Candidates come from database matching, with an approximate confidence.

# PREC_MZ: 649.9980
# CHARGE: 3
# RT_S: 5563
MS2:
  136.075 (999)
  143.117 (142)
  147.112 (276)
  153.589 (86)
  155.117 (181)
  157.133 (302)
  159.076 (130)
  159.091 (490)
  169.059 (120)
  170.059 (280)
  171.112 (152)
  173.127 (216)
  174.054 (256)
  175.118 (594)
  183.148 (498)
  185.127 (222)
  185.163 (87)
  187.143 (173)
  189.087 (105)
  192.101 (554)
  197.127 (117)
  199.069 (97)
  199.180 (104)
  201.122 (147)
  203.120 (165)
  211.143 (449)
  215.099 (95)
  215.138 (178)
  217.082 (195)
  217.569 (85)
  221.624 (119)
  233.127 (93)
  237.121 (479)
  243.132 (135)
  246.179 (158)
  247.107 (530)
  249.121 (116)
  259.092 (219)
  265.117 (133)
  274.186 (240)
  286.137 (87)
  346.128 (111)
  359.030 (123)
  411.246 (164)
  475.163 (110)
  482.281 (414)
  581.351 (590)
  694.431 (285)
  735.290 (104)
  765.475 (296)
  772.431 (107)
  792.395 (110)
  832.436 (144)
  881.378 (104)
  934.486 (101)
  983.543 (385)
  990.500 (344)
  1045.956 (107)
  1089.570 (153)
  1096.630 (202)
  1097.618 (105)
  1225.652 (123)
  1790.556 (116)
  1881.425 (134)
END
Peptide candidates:
1) YTLSEEEIW[+31.9898]AIVAHVR (90%)
Modified residues: dioxidation on W9; Elemental formula: C88H134N22O28; Monoisotopic mass: 1946.9738 Da; Precursor mass error: -0.8 ppm; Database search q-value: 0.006; From protein: Putative dihem cytochrome c (NITMOv2_0741, A0A0K2G990); Residues: 116-131; Neutral mass: 1946.972 Da
Fragment assignments:
immonium Y	136.075
y1+	175.118
y5+	581.351
b2-H2O+	247.107
immonium W	159.091
a2+	237.121
y4+	482.281
y8+	983.543
internal-AI-CO	157.133
y7+	765.475
y6+	694.431
y2+	274.186
internal-AI	185.127
internal-EE	259.092
internal-LS-CO	173.127
y9+	1096.630
internal-SE	217.082
internal-TL	215.138
internal-TL-CO	187.143
y3+	411.246
internal-VA	171.112
internal-LS	201.122
internal-VA-CO	143.117
internal-EI	243.132
b2+	265.117
y10+	1225.652
internal-TL-H2O	197.127
internal-SEEE	475.163
internal-SE-CO	189.087
internal-SE-H2O	199.069

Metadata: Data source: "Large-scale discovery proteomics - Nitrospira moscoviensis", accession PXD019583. The biological source of the sample is Nitrospira moscoviensis. Soluble proteins: bead/sonication lysis, TCA precipitation, urea, DTT/IAM, trypsin, high pH RP fractionation (8 fractions). Membranes: French press, ultracentrifugation, DDM solubilisation, LysC/trypsin/chymotrypsin digests, Oasis HLB. Nano-LC DDA on Q Exactive Plus, duplicate injections. Recorded for this sample: run type: fraction series; strain: M-1; genome: NZ_CP011801.1; material: cells; medium: NOB mineral salts medium with nitrite; setting: membrane bioreactor, steady state; extract: soluble protein fraction, high pH reversed-phase fractionated; fraction: high pH fraction 6. Proteolysis was carried out with trypsin.